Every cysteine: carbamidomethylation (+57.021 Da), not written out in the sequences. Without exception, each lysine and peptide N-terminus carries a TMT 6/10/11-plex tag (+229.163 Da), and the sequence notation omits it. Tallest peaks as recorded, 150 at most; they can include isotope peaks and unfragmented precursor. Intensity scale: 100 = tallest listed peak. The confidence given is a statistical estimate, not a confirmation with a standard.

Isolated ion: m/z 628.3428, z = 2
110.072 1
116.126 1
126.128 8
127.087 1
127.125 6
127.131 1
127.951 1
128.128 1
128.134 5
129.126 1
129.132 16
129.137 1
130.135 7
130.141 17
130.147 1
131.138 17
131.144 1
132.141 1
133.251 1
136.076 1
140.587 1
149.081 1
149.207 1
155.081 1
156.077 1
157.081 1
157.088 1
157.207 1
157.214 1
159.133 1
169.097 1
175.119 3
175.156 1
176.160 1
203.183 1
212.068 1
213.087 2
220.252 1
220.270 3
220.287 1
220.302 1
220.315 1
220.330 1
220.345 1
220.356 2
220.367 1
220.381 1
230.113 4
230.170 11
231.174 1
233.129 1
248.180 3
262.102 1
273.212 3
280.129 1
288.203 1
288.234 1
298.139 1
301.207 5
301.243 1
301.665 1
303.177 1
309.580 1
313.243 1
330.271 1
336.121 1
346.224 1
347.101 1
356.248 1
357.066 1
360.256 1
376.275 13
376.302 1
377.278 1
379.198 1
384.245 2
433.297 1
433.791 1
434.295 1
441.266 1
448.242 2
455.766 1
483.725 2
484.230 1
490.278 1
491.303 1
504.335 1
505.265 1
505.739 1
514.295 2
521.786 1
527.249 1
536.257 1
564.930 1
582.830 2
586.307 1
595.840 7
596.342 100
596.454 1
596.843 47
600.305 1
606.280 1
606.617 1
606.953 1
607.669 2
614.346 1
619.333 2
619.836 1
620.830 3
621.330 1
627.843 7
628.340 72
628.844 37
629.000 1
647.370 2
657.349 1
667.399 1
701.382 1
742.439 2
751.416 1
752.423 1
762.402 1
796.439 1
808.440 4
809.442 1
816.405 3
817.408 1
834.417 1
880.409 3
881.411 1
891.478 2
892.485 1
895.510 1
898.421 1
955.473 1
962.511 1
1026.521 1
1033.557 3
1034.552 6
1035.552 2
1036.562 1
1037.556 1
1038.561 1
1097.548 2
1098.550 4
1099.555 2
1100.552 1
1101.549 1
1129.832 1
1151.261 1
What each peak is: y1 = 376.28; y2 = 491.30; y4 = 751.42; y5 = 808.44; y6 = 955.47; b1 = 301.21; b2 = 448.24; b3 = 505.27; b6 = 880.41; y6-CH4SO = 891.48; b2-CH4SO = 384.25; b3-CH4SO = 441.27; b5-CH4SO = 701.38; b6-CH4SO = 816.41; a1 = 273.21; parent-CH4SO++ = 596.34; parent-H2O++ = 619.33; parent++ = 628.34; immonium Y = 136.08; cleaved tag = 230.17; tag reporter = 126.13; tag reporter = 127.13; tag reporter = 127.13; tag reporter = 128.13; tag reporter = 128.13; tag reporter = 129.13; tag reporter = 129.13; tag reporter = 129.14; tag reporter = 130.14; tag reporter = 130.14; tag reporter = 130.15; tag reporter = 131.14; tag reporter = 131.14; tag reporter 13C = 132.14; cleaved tag 13C = 231.17; y1 13C = 377.28; parent-CH4SO++ 13C = 596.84; parent-H2O++ 13C = 619.84; parent++ 13C = 628.84; y4 13C = 752.42; y5 13C = 809.44; b6-CH4SO 13C = 817.41; b6 13C = 881.41; y6-CH4SO 13C = 892.49
Peptide: AM[+15.9949]GPYDK (confident)
Modifications: oxidation on M2
Chemical formula: C50[13C]8H92N10[15N]2O16S
Calculated mass: 1254.6684 Da
Precursor mass error: +2.1 ppm
Intensity explained: 77%
Cleavages seen: 5 of 6
From protein: OmpA-like domain-containing protein (DQK91_12675, A0A6P1ZG84)
Residues: 92-98
Organism: Oceanidesulfovibrio marinus
Observed mass: 1254.671 Da
Cleavage: one end was not made by the enzyme

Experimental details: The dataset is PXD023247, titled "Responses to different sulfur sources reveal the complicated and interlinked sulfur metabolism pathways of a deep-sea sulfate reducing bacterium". This sample is of Oceanidesulfovibrio marinus origin. The sample: run type: fraction series; strain: CS1; material: cells. Proteins were subjected to digestion with trypsin. The instrument in this experiment was Q Exactive Plus; ions were fragmented by HCD.